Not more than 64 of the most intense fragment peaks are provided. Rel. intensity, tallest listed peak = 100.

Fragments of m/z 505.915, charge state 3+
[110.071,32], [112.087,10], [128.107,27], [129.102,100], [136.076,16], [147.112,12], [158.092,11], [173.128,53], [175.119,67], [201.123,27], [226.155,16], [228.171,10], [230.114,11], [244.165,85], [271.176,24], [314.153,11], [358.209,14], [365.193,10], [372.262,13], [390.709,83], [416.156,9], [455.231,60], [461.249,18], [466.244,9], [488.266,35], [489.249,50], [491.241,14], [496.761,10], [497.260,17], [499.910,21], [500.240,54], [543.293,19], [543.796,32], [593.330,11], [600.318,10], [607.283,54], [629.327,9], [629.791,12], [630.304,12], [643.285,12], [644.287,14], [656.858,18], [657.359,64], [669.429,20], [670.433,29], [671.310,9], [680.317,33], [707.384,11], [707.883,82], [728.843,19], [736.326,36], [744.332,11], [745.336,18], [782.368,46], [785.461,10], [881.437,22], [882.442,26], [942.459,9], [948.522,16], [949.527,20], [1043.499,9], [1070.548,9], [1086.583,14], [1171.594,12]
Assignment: RTSFDEYRTQGR [high, 99%]
Formula: C63H98N22O22 | Share of listed intensity explained: 30% | Cleavages seen: 6 of 11 | Protein: DNA topoisomerase (ATP-hydrolyzing) (Amuc_1286, B2URM6) | Location: 758-769 | Protein's organism: Akkermansia muciniphila | Measured neutral mass: 1514.723 Da | Residues the ladder does not order: S3-D5, Y7-R8, T9-G11
What each peak is: 390.71 y6^2, 175.12 y1, 455.23 y7^2, 607.28 b5, 500.24 precursor-NH3^3, 736.33 b6, 680.32 y11^2, 499.91 precursor-H2O^3, 461.25 y4, 136.08 Y immonium, 629.79 y10^2, 158.09 y1-NH3, 112.09 R-NH3 immonium, 600.32 y5-NH3, 671.31 b11^2

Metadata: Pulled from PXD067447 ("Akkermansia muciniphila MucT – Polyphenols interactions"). Sample origin: Akkermansia muciniphila ATCC BAA-835. The sample: strain: MucT (ATCC BAA-835); material: cells; medium: basal medium; treatment: vehicle control; time: 21 h. Protease for the digest: trypsin. Instrument: Orbitrap Exploris 480, HCD.